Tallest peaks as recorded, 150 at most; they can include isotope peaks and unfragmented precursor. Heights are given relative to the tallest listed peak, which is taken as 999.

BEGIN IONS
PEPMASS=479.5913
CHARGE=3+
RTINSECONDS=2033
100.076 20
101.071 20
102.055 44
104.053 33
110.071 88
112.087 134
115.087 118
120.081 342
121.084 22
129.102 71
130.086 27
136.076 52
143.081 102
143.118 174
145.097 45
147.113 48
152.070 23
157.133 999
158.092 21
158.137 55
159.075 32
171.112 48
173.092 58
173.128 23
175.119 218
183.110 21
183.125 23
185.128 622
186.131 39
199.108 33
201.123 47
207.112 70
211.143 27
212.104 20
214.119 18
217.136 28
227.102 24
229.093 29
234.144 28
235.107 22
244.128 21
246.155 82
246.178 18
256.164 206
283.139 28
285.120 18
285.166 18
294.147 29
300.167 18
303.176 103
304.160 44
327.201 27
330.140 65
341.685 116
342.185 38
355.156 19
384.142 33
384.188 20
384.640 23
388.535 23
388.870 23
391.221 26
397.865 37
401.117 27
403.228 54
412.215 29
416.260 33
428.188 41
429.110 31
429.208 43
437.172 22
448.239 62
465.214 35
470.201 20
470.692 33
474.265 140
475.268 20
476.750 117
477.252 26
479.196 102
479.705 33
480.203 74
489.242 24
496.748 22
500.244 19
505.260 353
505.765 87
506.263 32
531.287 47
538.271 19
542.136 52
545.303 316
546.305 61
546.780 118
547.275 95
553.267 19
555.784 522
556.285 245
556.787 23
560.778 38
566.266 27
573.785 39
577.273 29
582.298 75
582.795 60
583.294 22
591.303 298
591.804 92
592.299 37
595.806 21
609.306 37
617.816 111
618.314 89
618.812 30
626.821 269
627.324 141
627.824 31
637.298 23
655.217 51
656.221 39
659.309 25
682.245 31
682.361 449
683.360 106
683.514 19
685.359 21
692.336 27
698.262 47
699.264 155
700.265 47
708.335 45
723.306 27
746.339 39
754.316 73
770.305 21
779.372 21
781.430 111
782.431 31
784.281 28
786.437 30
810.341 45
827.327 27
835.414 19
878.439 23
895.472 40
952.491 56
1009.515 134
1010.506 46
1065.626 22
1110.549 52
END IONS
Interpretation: ALAATGGNVHAAVER
Estimated probability: 0.99
Alternative assignments: none
Modified residues: none
Error: -0.8 ppm
Cleavages seen: 13 of 14
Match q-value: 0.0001
Explained peaks: 157.133: a2 | 185.128: b2 | 555.784: y11 2+ | 682.361: y6 | 505.260: y10 2+ | 545.303: y5 | 591.303: y12 2+ | 626.821: y13 2+ | 556.285: y11 2+ 13C | 175.119: y1 | 256.164: b3 | 143.118: int. AV-CO | 627.324: y13 2+ 13C | 474.265: y4 | 112.087: R-NH3 immonium | 1009.515: y10 | 546.780: y11-H2O 2+ | 115.087: int. AA-CO | 476.750: y9 2+ | 341.685: y6 2+ | 617.816: y13-H2O 2+ | 781.430: y7 | 683.360: y6 13C | 143.081: int. AA | 591.804: y12 2+ 13C | 618.314: y13-H2O 2+ 13C | 110.071: H immonium | 505.765: y10 2+ 13C | 582.298: y12-H2O 2+ | 330.140: int. TGGN | 448.239: y8 2+ | 546.305: y5 13C | 582.795: y12-H2O 2+ 13C | 173.092: int. AT | 952.491: y9 | 158.137: a2 13C | 403.228: y3 | 171.112: int. AV | 145.097: int. AT-CO | 102.055: E immonium | 304.160: y2 | 895.472: y8 | 186.131: b2 13C | 342.185: y6 2+ 13C | 506.263: y10 2+ 13C2 | 159.075: int. TG | 782.431: y7 13C | 627.824: y13 2+ 13C2 | 618.812: y13-H2O 2+ 13C2 | 229.093: int. GGN | 327.201: b4 | 477.252: y9 2+ 13C | 391.221: y7 2+ | 556.787: y11 2+ 13C2 | 878.439: y8-NH3 | 583.294: y12-H2O 2+ 13C2 | 496.748: y10-NH3 2+ | 244.128: int. AAT | 158.092: y1-NH3 | 475.268: y4 13C | 214.119: int. NV

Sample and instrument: Sampled organism(s): Marchantia polymorpha. Sample details: run type: fraction series; material: thallus with rhizoids; pooled conditions: Tak-1, Tak-2, Mpfer-1, Mpmri-1; extract: strong cation exchange fractionation; fraction: SCX fraction 7. Enzymatic digestion was performed using trypsin. The measurements used Q Exactive Plus as the mass spectrometer and HCD for fragmentation.